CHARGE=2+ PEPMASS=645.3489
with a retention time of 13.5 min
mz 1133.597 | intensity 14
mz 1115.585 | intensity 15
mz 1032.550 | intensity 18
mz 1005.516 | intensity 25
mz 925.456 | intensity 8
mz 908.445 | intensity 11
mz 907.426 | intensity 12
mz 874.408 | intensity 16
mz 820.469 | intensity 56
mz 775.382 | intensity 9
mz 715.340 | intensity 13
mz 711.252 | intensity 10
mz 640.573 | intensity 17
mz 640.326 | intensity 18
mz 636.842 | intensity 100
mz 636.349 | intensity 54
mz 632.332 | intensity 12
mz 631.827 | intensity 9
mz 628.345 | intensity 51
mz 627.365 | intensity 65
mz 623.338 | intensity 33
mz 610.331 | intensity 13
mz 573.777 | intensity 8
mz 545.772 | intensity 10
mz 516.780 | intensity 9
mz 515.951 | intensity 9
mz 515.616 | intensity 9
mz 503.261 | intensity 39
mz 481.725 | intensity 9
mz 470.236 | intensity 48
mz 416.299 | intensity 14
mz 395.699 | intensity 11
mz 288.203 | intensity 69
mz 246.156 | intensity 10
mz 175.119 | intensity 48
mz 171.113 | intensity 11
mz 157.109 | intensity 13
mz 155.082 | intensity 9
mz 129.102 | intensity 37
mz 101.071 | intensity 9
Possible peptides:
1. RTPDGFAEKIR (90%)
Molecular formula: C56H92N18O17
Calculated mass: 1288.6888 Da
Precursor error: -4.3 ppm
Intensity explained: 50%
Backbone bonds with an ion: 6 of 10
Organism: Akkermansia muciniphila
Neutral mass: 1288.683 Da
What each peak is:
y(1)	175.119
y(2)	288.203
y(3)	416.299
y(7)	820.469
y(9)	1032.550
y(9)(2+)	516.780
y(10)	1133.597
b(4)	470.236
b(8)	874.408
b(10)	1115.585
y(1)-18	157.109
precursor-18(2+)	636.349
precursor-17(2+)	636.842

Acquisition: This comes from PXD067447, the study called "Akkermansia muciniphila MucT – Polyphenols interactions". The sample derives from Akkermansia muciniphila ATCC BAA-835. Digestion: trypsin. The instrument was Orbitrap Exploris 480, and the fragmentation method was HCD.